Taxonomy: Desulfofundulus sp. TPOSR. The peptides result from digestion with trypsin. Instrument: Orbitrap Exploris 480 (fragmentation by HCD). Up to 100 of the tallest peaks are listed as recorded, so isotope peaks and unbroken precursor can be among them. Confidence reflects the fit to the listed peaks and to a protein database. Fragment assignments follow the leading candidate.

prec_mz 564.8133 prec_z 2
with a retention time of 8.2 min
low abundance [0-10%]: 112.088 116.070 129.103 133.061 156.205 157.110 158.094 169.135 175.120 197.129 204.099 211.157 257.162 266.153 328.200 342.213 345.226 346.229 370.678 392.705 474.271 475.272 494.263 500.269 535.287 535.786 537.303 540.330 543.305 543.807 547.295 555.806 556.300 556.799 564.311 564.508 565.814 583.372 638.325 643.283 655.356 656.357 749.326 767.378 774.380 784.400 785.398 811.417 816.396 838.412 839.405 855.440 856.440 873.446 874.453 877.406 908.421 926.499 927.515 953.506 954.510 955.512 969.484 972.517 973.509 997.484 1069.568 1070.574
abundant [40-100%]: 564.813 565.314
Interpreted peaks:
564.813 → parent++
565.314 → parent++ isotope
556.300 → parent-NH3++
655.356 → b6
175.120 → y1
474.271 → y4
556.799 → parent-NH3++ isotope
855.440 → b8
954.510 → b9
784.400 → b7
972.517 → y9
345.226 → y3
873.446 → y8
555.806 → parent-H2O++
955.512 → b9 isotope
774.380 → y7
656.357 → b6 isotope
638.325 → b6-NH3
565.814 → parent++ 2nd isotope
856.440 → b8 isotope
157.110 → y1-H2O
257.162 → y2-NH3
475.272 → y4 isotope
158.094 → y1-NH3
392.705 → b7++
785.398 → b7 isotope
874.453 → y8 isotope
767.378 → b7-NH3
540.330 → b5
112.088 → R-NH3 immonium
838.412 → b8-NH3
346.229 → y3 isotope
328.200 → y3-NH3
Proposed peptide: RVVGQDEAVR
Assignment confidence: 99%
Modifications: none | Mass error: +6.5 ppm | Bonds covered: 8 of 9 | Stretches of unproven order: G4-Q5